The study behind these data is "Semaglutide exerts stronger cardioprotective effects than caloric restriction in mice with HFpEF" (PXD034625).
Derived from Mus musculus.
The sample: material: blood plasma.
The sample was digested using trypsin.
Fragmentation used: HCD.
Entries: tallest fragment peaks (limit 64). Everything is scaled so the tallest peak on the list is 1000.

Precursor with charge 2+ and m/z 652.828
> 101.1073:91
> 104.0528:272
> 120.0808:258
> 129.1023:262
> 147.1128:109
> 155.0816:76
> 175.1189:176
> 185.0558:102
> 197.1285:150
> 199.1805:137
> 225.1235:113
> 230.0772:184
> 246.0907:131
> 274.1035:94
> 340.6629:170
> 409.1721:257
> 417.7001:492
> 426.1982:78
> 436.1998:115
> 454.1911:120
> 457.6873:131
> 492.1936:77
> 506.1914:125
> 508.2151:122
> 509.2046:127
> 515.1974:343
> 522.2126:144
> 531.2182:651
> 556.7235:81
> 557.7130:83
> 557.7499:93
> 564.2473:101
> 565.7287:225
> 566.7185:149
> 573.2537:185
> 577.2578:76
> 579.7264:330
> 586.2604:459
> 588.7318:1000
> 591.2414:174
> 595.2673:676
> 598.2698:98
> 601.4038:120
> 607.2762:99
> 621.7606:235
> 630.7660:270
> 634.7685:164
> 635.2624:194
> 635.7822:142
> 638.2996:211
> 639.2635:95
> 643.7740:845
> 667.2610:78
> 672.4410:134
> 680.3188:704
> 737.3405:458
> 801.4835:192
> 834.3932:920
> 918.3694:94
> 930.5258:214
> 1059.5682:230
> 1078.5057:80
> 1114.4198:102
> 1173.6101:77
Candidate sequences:
- MNEET[Formyl]ASLLLR [tentative, 40%]
Assigned peaks: 104.0528 -> immonium M, 175.1189 -> y1, 246.0907 -> b2, 601.4038 -> y5, 672.4410 -> y6, 801.4835 -> y7, 930.5258 -> y8, 1059.5682 -> y9, 1173.6101 -> y10